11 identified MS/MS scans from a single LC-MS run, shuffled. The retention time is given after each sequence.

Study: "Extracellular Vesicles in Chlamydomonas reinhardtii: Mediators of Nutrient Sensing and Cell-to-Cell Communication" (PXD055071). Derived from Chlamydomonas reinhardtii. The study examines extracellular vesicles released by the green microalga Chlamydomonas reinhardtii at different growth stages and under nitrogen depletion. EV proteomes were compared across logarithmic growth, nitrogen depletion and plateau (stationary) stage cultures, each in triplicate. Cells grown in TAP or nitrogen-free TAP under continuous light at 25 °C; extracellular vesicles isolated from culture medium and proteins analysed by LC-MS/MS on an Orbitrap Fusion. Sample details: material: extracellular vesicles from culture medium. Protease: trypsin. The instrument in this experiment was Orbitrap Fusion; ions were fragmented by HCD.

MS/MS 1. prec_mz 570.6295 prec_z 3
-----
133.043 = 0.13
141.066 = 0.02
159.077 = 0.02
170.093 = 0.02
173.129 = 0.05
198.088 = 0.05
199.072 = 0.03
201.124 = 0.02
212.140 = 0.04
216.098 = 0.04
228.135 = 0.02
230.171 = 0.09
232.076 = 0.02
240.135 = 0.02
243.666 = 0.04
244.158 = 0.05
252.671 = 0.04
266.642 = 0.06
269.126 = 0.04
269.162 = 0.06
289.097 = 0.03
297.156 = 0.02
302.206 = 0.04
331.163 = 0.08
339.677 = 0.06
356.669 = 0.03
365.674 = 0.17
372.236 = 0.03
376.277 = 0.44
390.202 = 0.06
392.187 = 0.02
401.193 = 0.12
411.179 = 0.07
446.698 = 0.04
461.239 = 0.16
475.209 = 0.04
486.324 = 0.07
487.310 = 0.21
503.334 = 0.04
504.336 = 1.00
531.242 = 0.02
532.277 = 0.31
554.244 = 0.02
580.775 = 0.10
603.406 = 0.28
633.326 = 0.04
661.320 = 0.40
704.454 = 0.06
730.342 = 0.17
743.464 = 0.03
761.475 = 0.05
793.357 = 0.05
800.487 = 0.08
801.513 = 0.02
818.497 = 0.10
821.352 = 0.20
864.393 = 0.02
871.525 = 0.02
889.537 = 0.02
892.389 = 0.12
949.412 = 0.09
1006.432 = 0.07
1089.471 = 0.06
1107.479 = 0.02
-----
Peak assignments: 376.277 is y1 +K[TMT6plex], 504.336 is y2 +Q, 252.671 is y2^2+, 603.406 is y3 +V, 302.206 is y3^2+, 704.454 is y4 +T, 761.475 is y5 +G, 818.497 is y6 +G, 889.537 is y7 +A, 390.202 is b1 +[TMT6plex]-C[Carbamidomethyl], 461.239 is b2 +A, 532.277 is b3 +A, 661.320 is b4 +E, 821.352 is b5 +C[Carbamidomethyl], 892.389 is b6 +A, 949.412 is b7 +G, 1006.432 is b8 +G, 1107.479 is b9 +T, 486.324 is y2-H2O, 487.310 is y2-NH3, 244.158 is y2-NH3^2+, 743.464 is y5-H2O, 372.236 is y5-H2O^2+, 800.487 is y6-H2O, 871.525 is y7-H2O, 1089.471 is b9-H2O, 633.326 is a4, 793.357 is a5, 864.393 is a6, 141.066 is int GT-H2O, 159.077 is int GT, 173.129 is int TV-CO, 198.088 is int GGT-H2O, 201.124 is int TV, 216.098 is int GGT, 228.135 is int VQ, 232.076 is int C[Carbamidomethyl]A, 289.097 is int C[Carbamidomethyl]AG, 133.043 is immonium C(cam), 230.171 is cleaved tag
Potential peptides:
1) [TMT6plex]-C[Carbamidomethyl]AAEC[Carbamidomethyl]AGGTVQK[TMT6plex] | 99%
Recorded at 10.3 min

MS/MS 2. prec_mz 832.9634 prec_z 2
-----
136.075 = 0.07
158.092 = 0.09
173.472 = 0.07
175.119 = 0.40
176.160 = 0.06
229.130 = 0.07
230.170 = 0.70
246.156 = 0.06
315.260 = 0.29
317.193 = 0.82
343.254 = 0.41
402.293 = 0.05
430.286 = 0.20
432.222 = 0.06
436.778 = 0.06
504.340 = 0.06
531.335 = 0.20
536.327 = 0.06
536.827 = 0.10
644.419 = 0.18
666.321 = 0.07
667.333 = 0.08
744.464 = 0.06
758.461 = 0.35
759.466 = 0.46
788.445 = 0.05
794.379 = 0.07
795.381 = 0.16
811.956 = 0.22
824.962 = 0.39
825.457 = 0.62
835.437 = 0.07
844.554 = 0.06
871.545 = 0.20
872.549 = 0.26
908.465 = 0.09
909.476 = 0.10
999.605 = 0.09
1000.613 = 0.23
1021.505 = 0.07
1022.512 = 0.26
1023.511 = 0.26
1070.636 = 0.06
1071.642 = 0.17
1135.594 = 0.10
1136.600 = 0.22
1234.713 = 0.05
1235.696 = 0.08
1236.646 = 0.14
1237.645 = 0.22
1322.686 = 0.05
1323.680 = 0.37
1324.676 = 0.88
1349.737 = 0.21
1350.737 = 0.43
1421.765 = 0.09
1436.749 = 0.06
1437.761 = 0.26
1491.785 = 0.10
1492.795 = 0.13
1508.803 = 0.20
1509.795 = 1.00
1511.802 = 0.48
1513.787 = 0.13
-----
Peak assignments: 175.119 is y1 +R, 246.156 is y2 +A, 317.193 is y3 +A, 432.222 is y4 +D, 666.321 is y6 +AY, 794.379 is y7 +Q, 1021.505 is y9 +NI, 343.254 is b1 +[TMT6plex]-L, 430.286 is b2 +S, 531.335 is b3 +T, 644.419 is b4 +L, 758.461 is b5 +N, 871.545 is b6 +I, 999.605 is b7 +Q, 1070.636 is b8 +A, 158.092 is y1-NH3, 229.130 is y2-NH3, 315.260 is a1, 402.293 is a2, 136.075 is immonium Y, 230.170 is cleaved tag
Potential peptides:
1) [TMT6plex]-LSTLNIQAYDAAR | 99%
Recorded at 25.7 min

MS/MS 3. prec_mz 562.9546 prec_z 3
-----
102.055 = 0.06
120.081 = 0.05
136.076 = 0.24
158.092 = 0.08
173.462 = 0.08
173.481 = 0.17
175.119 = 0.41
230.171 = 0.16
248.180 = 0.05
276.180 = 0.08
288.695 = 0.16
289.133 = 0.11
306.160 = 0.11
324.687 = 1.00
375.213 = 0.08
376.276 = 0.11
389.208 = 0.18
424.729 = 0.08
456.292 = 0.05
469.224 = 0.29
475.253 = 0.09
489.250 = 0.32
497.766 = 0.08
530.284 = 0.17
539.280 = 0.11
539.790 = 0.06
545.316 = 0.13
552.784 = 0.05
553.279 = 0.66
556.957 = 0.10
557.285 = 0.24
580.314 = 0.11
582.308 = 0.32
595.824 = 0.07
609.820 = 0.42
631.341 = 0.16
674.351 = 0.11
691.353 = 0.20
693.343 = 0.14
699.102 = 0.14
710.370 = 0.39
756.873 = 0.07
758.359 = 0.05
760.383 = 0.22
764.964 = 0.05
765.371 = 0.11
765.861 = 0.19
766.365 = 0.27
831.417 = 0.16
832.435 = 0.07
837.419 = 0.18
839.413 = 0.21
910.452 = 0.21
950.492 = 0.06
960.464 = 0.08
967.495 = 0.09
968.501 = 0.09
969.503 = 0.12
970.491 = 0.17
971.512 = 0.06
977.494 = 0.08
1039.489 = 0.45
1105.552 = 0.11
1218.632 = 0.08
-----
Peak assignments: 175.119 is y1 +R, 306.160 is y2 +M, 469.224 is y3 +Y, 582.308 is y4 +L, 710.370 is y5 +Q, 839.413 is y6 +E, 910.452 is y7 +A, 1039.489 is y8 +E, 324.687 is b3^2+ +[TMT6plex]-RFD, 389.208 is b4^2+ +E, 424.729 is b5^2+ +A, 977.494 is b6 +E, 489.250 is b6^2+, 1105.552 is b7 +Q, 553.279 is b7^2+, 1218.632 is b8 +L, 609.820 is b8^2+, 691.353 is b9^2+ +Y, 756.873 is b10^2+ +M, 158.092 is y1-NH3, 289.133 is y2-NH3, 693.343 is y5-NH3, 631.341 is b3-NH3, 760.383 is b4-NH3, 831.417 is b5-NH3, 960.464 is b6-NH3, 556.957 is precursor-H2O^3+, 557.285 is precursor-NH3^3+, 102.055 is immonium E, 120.081 is immonium F, 136.076 is immonium Y, 230.171 is cleaved tag
Potential peptides:
1) [TMT6plex]-RFDEAEQLYMR | 99%
Recorded at 19.4 min

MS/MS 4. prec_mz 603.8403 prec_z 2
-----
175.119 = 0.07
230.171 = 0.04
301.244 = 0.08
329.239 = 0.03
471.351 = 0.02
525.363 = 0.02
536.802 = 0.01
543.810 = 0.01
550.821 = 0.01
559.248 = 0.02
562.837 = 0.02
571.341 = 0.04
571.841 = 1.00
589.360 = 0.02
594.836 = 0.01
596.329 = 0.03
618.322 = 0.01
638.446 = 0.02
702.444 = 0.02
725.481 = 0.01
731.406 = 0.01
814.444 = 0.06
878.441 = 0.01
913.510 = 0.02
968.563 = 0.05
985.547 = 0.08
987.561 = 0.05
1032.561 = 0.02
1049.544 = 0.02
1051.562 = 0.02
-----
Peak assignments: 175.119 is y1 +R, 618.322 is y5, 731.406 is y6 +I, 878.441 is y7 +M[Oxidation], 329.239 is b1 +[TMT6plex]-V, 589.360 is b3 +M[Oxidation]I, 702.444 is b4 +L, 1032.561 is b7 +SQD, 814.444 is y7-CH4SO, 525.363 is b3-CH4SO, 638.446 is b4-CH4SO, 725.481 is b5-CH4SO, 968.563 is b7-CH4SO, 301.244 is a1, 571.841 is precursor-CH4SO^2+, 594.836 is precursor-H2O^2+, 230.171 is cleaved tag
Potential peptides:
1) [TMT6plex]-VM[Oxidation]ILSQDR | 99%
Recorded at 16.6 min

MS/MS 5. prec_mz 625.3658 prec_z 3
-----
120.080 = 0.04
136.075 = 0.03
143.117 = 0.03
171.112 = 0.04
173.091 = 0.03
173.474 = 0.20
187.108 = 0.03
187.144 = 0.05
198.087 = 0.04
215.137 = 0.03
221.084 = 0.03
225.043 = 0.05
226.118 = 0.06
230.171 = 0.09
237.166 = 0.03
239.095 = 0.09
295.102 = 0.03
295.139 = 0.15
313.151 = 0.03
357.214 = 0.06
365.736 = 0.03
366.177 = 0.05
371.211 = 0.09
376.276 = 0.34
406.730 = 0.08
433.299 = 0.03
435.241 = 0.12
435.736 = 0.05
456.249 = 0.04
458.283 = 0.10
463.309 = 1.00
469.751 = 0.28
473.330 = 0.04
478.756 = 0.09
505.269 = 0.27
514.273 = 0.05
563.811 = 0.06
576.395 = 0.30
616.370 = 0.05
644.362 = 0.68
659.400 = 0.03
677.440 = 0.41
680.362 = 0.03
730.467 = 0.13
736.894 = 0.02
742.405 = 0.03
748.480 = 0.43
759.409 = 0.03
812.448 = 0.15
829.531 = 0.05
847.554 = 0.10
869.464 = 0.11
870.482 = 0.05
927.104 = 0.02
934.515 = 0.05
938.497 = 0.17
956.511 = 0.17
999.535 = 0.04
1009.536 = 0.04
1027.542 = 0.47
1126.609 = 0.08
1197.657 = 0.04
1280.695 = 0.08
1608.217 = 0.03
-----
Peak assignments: 376.276 is y1 +K[TMT6plex], 463.309 is y2 +S, 576.395 is y3 +L, 677.440 is y4 +T, 748.480 is y5 +A, 847.554 is y6 +V, 458.283 is b2 +[TMT6plex]-DL, 644.362 is b3 +W, 812.448 is b5 +PA, 869.464 is b6 +G, 956.511 is b7 +S, 1027.542 is b8 +A, 1126.609 is b9 +V, 1197.657 is b10 +A, 730.467 is y5-H2O, 365.736 is y5-H2O^2+, 829.531 is y6-H2O, 938.497 is b7-H2O, 1009.536 is b8-H2O, 1280.695 is b11-H2O, 616.370 is a3, 143.117 is int AV-CO, 171.112 is int AV, 173.091 is int AT, 187.144 is int TL-CO, 215.137 is int TL, 226.118 is int PAG, 313.151 is int PAGS, 230.171 is cleaved tag
Potential peptides:
1) [TMT6plex]-DLWPAGSAVATLSK[TMT6plex] | 99%
Recorded at 31.3 min

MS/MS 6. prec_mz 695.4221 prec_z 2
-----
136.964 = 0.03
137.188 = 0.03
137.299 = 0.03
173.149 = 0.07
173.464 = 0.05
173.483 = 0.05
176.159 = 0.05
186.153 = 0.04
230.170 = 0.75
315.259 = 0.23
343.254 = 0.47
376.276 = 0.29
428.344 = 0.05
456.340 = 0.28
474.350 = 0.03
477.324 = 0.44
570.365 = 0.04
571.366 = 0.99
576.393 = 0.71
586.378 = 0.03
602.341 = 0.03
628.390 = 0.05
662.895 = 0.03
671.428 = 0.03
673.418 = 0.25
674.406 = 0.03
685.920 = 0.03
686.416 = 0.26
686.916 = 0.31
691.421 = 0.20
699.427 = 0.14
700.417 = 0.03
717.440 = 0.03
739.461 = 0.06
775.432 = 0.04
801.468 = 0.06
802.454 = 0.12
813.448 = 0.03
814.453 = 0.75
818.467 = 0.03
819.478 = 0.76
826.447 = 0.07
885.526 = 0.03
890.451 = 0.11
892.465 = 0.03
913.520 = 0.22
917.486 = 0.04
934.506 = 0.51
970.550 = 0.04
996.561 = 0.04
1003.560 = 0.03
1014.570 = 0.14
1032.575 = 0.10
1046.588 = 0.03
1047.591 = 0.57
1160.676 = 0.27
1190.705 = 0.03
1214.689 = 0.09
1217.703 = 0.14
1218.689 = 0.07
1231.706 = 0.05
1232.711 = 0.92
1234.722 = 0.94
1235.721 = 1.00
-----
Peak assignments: 376.276 is y1 +K[TMT6plex], 477.324 is y2 +T, 576.393 is y3 +V, 691.421 is y4 +D, 819.478 is y5 +Q, 934.506 is y6 +D, 1047.591 is y7 +L, 343.254 is b1 +[TMT6plex]-L, 456.340 is b2 +L, 571.366 is b3 +D, 699.427 is b4 +Q, 814.453 is b5 +D, 913.520 is b6 +V, 1014.570 is b7 +T, 801.468 is y5-H2O, 802.454 is y5-NH3, 917.486 is y6-NH3, 996.561 is b7-H2O, 315.259 is a1, 428.344 is a2, 671.428 is a4, 885.526 is a6, 686.416 is precursor-H2O^2+, 686.916 is precursor-NH3^2+, 230.170 is cleaved tag
Potential peptides:
1) [TMT6plex]-LLDQDVTK[TMT6plex] | 99%
Recorded at 20.8 min

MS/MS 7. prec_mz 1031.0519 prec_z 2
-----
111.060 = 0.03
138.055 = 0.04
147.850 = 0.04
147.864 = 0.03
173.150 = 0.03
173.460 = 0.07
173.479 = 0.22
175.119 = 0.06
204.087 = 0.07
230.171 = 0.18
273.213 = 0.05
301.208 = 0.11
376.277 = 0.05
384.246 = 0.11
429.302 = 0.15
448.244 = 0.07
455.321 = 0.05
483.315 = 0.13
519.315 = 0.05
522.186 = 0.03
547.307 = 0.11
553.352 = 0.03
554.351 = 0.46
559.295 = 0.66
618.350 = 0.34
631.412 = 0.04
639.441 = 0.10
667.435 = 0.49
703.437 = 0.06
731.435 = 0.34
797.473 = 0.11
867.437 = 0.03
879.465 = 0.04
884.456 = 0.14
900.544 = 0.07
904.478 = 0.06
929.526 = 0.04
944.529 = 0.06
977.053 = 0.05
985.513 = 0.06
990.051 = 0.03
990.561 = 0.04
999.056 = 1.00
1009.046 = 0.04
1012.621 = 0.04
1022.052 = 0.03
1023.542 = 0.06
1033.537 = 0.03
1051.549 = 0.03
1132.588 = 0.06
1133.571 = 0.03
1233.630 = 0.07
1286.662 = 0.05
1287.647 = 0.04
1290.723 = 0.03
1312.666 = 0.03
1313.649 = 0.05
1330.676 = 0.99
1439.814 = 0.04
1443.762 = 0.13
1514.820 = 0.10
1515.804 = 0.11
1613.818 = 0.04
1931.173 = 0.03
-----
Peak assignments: 175.119 is y1 +R, 559.295 is y7, 884.456 is y10 +PID, 985.513 is y11 +T, 1132.588 is y12 +F, 1233.630 is y13 +T, 1330.676 is y14 +P, 1443.762 is y15 +I, 1514.820 is y16 +A, 301.208 is b1 +[TMT6plex]-A, 448.244 is b2 +M[Oxidation], 547.307 is b3 +V, 618.350 is b4 +A, 731.435 is b5 +I, 929.526 is b7 +PT, 867.437 is y10-NH3, 1312.666 is y14-H2O, 1313.649 is y14-NH3, 384.246 is b2-CH4SO, 483.315 is b3-CH4SO, 554.351 is b4-CH4SO, 667.435 is b5-CH4SO, 273.213 is a1, 519.315 is a3, 703.437 is a5, 999.056 is precursor-CH4SO^2+, 1022.052 is precursor-H2O^2+, 230.171 is cleaved tag
Potential peptides:
1) [TMT6plex]-AM[Oxidation]VAIPTFTPIDGAAGGAR | 99%
Recorded at 29.3 min

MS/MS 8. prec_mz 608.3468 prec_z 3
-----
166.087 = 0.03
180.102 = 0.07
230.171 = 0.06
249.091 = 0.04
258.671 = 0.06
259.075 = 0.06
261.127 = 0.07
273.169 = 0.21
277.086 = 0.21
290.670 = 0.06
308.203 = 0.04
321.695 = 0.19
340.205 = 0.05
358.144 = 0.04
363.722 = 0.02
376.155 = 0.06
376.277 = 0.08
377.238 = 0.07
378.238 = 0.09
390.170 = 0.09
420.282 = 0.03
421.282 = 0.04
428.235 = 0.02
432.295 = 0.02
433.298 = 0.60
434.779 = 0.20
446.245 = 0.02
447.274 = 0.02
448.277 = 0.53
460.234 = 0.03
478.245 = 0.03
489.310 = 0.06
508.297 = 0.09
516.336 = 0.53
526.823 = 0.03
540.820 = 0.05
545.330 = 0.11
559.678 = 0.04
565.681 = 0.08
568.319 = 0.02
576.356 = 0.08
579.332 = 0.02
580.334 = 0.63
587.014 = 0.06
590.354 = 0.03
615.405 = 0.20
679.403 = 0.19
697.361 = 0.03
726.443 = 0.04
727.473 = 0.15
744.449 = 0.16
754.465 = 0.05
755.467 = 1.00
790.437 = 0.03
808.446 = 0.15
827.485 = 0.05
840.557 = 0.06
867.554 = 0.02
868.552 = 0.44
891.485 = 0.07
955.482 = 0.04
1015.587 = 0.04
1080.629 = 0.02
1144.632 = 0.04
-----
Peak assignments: 376.277 is y1 +K[TMT6plex], 433.298 is y2 +G, 580.334 is y3 +M[Oxidation], 290.670 is y3^2+, 679.403 is y4 +V, 340.205 is y4^2+, 808.446 is y5 +E, 955.482 is y6 +M[Oxidation], 478.245 is y6^2+, 377.238 is b1 +[TMT6plex]-F, 448.277 is b2 +A, 545.330 is b3 +P, 755.467 is b5 +PL, 868.552 is b6 +L, 1015.587 is b7 +M[Oxidation], 1144.632 is b8 +E, 516.336 is y3-CH4SO, 258.671 is y3-CH4SO^2+, 615.405 is y4-CH4SO, 308.203 is y4-CH4SO^2+, 744.449 is y5-CH4SO, 790.437 is y5-H2O, 891.485 is y6-CH4SO, 446.245 is y6-CH4SO^2+, 1080.629 is b8-CH4SO, 420.282 is a2, 727.473 is a5, 840.557 is a6, 587.014 is precursor-CH4SO^3+, 249.091 is int M[Oxidation]E-CO, 259.075 is int M[Oxidation]E-H2O, 261.127 is int LM[Oxidation], 277.086 is int M[Oxidation]E, 358.144 is int M[Oxidation]EV-H2O, 376.155 is int M[Oxidation]EV, 390.170 is int LM[Oxidation]E, 421.282 is int PPLL, 568.319 is int PPLLM[Oxidation], 697.361 is int PPLLM[Oxidation]E, 230.171 is cleaved tag
Potential peptides:
1) [TMT6plex]-FAPPLLM[Oxidation]EVM[Oxidation]GK[TMT6plex] | 99%
Recorded at 32.4 min

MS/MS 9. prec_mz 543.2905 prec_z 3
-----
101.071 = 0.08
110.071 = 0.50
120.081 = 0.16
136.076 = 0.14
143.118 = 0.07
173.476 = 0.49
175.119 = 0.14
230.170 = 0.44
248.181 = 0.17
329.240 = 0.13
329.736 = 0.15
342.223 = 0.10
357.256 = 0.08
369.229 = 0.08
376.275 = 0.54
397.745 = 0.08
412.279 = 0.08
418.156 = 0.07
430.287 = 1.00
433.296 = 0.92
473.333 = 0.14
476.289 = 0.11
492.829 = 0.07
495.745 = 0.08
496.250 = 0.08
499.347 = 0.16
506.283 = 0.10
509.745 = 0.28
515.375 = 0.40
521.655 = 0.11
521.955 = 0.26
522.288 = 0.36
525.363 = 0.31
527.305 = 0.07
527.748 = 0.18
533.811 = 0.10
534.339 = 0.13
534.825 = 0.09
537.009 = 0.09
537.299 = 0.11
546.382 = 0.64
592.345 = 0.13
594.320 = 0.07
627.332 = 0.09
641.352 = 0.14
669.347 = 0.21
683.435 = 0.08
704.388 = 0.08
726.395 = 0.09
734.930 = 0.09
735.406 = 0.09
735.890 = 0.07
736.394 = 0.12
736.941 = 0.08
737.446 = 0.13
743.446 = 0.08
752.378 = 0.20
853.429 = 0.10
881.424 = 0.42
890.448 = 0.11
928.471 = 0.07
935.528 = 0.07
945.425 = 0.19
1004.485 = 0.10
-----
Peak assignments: 376.275 is y1 +K[TMT6plex], 433.296 is y2 +G, 546.382 is y3 +I, 683.435 is y4 +H, 342.223 is y4^2+, 506.283 is b2 +[TMT6plex]-EF, 669.347 is b3 +Y, 945.425 is b5 +M[Oxidation]E, 397.745 is y5-H2O^2+, 752.378 is b4-CH4SO, 881.424 is b5-CH4SO, 641.352 is a3, 521.955 is precursor-CH4SO^3+, 110.071 is immonium H, 120.081 is immonium F, 136.076 is immonium Y, 230.170 is cleaved tag, 522.288 is precursor-CH4SO^3+ 13C
Potential peptides:
1) [TMT6plex]-EFYM[Oxidation]EHIGK[TMT6plex] | 98%
Recorded at 17.7 min

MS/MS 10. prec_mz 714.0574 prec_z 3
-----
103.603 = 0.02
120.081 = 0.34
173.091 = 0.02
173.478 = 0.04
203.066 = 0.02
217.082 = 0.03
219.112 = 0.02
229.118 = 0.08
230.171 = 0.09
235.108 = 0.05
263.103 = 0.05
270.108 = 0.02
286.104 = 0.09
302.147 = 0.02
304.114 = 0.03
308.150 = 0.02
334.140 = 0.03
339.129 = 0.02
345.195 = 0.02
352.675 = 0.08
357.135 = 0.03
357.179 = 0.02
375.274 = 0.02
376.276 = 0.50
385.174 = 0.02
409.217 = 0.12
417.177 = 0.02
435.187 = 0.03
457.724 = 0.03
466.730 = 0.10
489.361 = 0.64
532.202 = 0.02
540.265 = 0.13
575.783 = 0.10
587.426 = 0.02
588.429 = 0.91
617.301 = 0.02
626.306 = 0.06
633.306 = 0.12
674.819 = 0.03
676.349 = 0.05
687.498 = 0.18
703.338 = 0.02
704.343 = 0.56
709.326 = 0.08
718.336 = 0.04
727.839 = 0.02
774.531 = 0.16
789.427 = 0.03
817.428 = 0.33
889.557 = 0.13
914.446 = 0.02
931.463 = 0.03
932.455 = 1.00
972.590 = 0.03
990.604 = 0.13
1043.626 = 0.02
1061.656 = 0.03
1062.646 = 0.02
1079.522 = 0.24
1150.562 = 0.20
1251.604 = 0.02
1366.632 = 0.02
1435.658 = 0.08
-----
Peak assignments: 376.276 is y1 +K[TMT6plex], 489.361 is y2 +L, 588.429 is y3 +V, 687.498 is y4 +V, 774.531 is y5 +S, 889.557 is y6 +D, 990.604 is y7 +T, 345.195 is b1 +[TMT6plex]-D, 633.306 is b5, 704.343 is b6 +A, 817.428 is b7 +I, 932.455 is b8 +D, 1079.522 is b9 +F, 1150.562 is b10 +A, 1251.604 is b11 +T, 1366.632 is b12 +D, 972.590 is y7-H2O, 1043.626 is y8-H2O, 914.446 is b8-H2O, 1435.658 is b13-H2O, 676.349 is a6, 789.427 is a7, 173.091 is int AT, 203.066 is int DS, 217.082 is int TD, 219.112 is int FA, 229.118 is int ID, 235.108 is int DF-CO, 263.103 is int DF, 286.104 is int TDS-H2O, 304.114 is int TDS, 334.140 is int DFA, 357.179 is int GAID, 435.187 is int DFAT, 120.081 is immonium F, 230.171 is cleaved tag
Potential peptides:
1) [TMT6plex]-DSGSGAIDFATDSVVLK[TMT6plex] | 99%
Recorded at 29.5 min

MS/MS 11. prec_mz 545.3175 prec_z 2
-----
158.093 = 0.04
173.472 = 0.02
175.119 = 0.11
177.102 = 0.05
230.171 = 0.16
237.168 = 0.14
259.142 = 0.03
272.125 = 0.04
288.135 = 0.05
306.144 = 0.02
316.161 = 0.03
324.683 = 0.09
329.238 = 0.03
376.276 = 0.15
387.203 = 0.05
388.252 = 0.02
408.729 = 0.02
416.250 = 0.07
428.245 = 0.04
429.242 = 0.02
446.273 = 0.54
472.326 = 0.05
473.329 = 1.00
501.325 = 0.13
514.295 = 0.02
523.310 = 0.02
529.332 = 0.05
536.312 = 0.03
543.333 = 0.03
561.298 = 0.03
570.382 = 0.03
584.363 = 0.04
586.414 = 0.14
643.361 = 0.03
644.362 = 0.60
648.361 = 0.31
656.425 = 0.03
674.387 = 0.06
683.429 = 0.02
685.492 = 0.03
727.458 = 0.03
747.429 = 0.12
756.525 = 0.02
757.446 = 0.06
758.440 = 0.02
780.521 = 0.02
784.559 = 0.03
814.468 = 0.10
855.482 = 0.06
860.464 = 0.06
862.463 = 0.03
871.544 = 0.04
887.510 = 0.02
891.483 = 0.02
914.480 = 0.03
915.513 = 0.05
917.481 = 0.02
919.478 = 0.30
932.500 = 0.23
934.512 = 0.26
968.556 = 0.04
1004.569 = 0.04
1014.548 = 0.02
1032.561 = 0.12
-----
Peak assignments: 175.119 is y1 +R, 446.273 is y4 +IGT, 561.298 is y5 +D, 674.387 is y6 +L, 416.250 is b1 +[TMT6plex]-W, 529.332 is b2 +L, 644.362 is b3 +D, 757.446 is b4 +I, 814.468 is b5 +G, 915.513 is b6 +T, 158.093 is y1-NH3, 259.142 is y2-NH3, 316.161 is y3-NH3, 429.242 is y4-NH3, 388.252 is a1, 536.312 is precursor-H2O^2+, 230.171 is cleaved tag
Potential peptides:
1) [TMT6plex]-WLDIGTR | 99%
Recorded at 25.2 min